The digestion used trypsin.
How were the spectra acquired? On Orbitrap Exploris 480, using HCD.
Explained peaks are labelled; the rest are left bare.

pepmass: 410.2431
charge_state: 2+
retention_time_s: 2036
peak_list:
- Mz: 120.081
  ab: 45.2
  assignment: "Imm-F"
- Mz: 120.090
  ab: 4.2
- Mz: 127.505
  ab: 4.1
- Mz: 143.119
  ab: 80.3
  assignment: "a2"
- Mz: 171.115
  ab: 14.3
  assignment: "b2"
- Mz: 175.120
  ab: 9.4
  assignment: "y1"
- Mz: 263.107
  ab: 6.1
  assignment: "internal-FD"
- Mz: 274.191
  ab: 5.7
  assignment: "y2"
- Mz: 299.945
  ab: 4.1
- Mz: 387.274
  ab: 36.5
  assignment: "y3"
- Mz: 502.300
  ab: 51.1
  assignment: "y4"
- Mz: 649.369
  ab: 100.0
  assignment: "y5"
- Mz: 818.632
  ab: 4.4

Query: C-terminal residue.
R = arginine.

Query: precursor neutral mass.
818.472 Da = 2 × (m/z − 1.00728).

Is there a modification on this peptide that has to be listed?
No, none.

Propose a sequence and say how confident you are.
GLFDLVR, 99%